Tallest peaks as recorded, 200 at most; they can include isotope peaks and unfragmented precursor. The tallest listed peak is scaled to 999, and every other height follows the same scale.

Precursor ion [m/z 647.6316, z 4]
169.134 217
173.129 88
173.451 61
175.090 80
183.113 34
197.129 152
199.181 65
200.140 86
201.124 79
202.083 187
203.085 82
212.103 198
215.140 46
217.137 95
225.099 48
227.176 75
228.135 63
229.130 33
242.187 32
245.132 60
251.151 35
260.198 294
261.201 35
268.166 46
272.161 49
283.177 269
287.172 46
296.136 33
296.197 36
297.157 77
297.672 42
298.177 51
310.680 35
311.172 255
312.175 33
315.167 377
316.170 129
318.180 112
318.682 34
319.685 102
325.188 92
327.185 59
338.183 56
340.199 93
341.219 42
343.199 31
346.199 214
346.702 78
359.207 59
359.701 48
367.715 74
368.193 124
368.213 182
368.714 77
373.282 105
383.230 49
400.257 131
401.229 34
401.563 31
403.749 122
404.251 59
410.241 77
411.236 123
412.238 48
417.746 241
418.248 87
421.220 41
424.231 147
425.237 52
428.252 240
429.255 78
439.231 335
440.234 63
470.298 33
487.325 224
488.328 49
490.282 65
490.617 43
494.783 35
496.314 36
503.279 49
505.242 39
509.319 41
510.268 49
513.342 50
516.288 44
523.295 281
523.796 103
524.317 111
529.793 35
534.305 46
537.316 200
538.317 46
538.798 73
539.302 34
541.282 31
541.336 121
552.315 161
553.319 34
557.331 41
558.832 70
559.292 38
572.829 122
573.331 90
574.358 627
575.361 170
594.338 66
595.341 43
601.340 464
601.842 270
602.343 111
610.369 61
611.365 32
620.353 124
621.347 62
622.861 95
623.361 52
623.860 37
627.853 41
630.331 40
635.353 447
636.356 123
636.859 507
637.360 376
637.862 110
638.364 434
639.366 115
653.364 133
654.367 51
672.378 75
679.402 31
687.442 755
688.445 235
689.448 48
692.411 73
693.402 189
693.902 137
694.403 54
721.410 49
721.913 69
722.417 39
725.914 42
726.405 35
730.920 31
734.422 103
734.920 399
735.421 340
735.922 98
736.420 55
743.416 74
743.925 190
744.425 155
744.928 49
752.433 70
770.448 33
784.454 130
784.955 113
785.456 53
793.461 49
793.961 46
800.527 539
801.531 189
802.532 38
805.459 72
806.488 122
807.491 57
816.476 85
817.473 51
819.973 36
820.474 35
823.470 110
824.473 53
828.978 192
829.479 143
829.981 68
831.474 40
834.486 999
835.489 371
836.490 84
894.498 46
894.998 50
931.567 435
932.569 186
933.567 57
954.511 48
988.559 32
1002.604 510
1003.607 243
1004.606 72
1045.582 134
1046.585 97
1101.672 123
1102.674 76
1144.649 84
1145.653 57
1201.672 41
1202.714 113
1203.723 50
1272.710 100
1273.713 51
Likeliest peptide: KASHITPVPGGVGALTVAMLLSNILK (99%)
Modified residues: none | Chemical formula: C117H203N31O32S | Theoretical neutral mass: 2586.4931 Da | Intensity explained: 78% | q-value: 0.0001 | From protein: Bifunctional protein FolD (folD, Q8RDM4) | Location: 249-274 | Protein's organism: Fusobacterium nucleatum | Residues the ladder does not order: K1-A2, P9-G10, L25-K26
Fragment ions:
m/z 169.13: PV-CO internal
m/z 173.13: TV-CO internal
m/z 175.09: AM-CO internal
m/z 183.11: b2-NH3
m/z 197.13: PV internal
m/z 199.18: LL-CO internal
m/z 200.14: b2
m/z 201.12: TV internal
m/z 202.08: SN internal
m/z 203.09: AM internal
m/z 212.10: PGG internal
m/z 215.14: IT internal
m/z 217.14: ML-CO internal
m/z 225.10: SH internal
m/z 227.18: LL internal
m/z 228.14: NI internal
m/z 242.19: y2-H2O
m/z 245.13: ML internal
m/z 251.15: HI internal
m/z 260.20: y2
m/z 261.20: y2 iso1
m/z 272.16: TVA internal
m/z 287.17: b3
m/z 296.14: ASH internal
m/z 297.16: LSN-H2O internal
m/z 298.18: TPV internal
m/z 310.68: b6-H2O^2+
m/z 311.17: b6-NH3^2+
m/z 315.17: LSN internal
m/z 316.17: AML internal
m/z 319.69: b6^2+
m/z 338.18: SHI internal
m/z 341.22: NIL internal
m/z 343.20: GALT internal
m/z 359.21: b7-H2O^2+
m/z 359.70: b7-NH3^2+
m/z 368.19: PGGVG internal
m/z 368.21: b7^2+
m/z 368.71: b7^2+ iso1
m/z 373.28: y3
m/z 401.23: b13^3+
m/z 401.56: b13^3+ iso1
m/z 417.75: b8^2+
m/z 418.25: b8^2+ iso1
m/z 424.23: b4
m/z 425.24: b4 iso1
m/z 428.25: LLSN internal
m/z 429.26: AMLL internal
m/z 439.23: SHIT internal
m/z 440.23: SHIT internal iso1
m/z 470.30: y4-NH3
m/z 487.33: y4
m/z 488.33: y4 iso1
m/z 494.78: b10^2+
m/z 509.32: a5
m/z 523.30: b11^2+
m/z 523.80: b11^2+ iso1
m/z 537.32: b5
m/z 538.32: b5 iso1
m/z 557.33: y5-NH3
m/z 572.83: b12^2+
m/z 573.33: b12^2+ iso1
m/z 574.36: y5
m/z 575.36: y5 iso1
m/z 601.34: b13^2+
m/z 601.84: b13^2+ iso1
m/z 602.34: b13^2+ iso2
m/z 610.37: a6
m/z 620.35: b6-H2O
m/z 627.85: b14-H2O^2+
m/z 636.86: b14^2+
m/z 637.36: b14^2+ iso1
m/z 637.86: b14^2+ iso2
m/z 638.36: b6
m/z 639.37: b6 iso1
m/z 687.44: y6
m/z 688.45: y6 iso1
m/z 689.45: y6 iso2
m/z 693.40: b15^2+
m/z 693.90: b15^2+ iso1
m/z 694.40: b15^2+ iso2
m/z 734.92: b16-H2O^2+
m/z 735.42: b16-H2O^2+ iso1
m/z 735.92: b16-H2O^2+ iso2
m/z 736.42: b16-H2O^2+ iso3
m/z 743.93: b16^2+
m/z 744.43: b16^2+ iso1
m/z 744.93: b16^2+ iso2
m/z 784.45: b17-H2O^2+
m/z 784.96: b17-H2O^2+ iso1
m/z 785.46: b17-H2O^2+ iso2
m/z 793.46: b17^2+
m/z 793.96: b17^2+ iso1
m/z 800.53: y7
m/z 801.53: y7 iso1
m/z 802.53: y7 iso2
m/z 806.49: a8
m/z 807.49: a8 iso1
m/z 816.48: b8-H2O
m/z 817.47: b8-H2O iso1
m/z 819.97: b18-H2O^2+
m/z 820.47: b18-H2O^2+ iso1
m/z 828.98: b18^2+
m/z 829.48: b18^2+ iso1
m/z 829.98: b18^2+ iso2
m/z 834.49: b8
m/z 835.49: b8 iso1
m/z 836.49: b8 iso2
m/z 894.50: b19^2+
m/z 895.00: b19^2+ iso1
m/z 931.57: y8
m/z 932.57: y8 iso1
m/z 933.57: y8 iso2
m/z 988.56: b10
m/z 1002.60: y9
m/z 1003.61: y9 iso1
m/z 1004.61: y9 iso2
m/z 1045.58: b11
m/z 1046.59: b11 iso1
m/z 1101.67: y10
m/z 1102.67: y10 iso1
m/z 1144.65: b12
m/z 1145.65: b12 iso1
m/z 1201.67: b13
m/z 1202.71: y11
m/z 1203.72: y11 iso1
m/z 1272.71: b14
m/z 1273.71: b14 iso1

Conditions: Organism: Fusobacterium nucleatum subsp. nucleatum ATCC 23726. The sample: strain: ATCC 23726; material: cells; genome: NZ_CP028109.1. The protease here was trypsin. Run on Orbitrap Fusion, fragmented with HCD.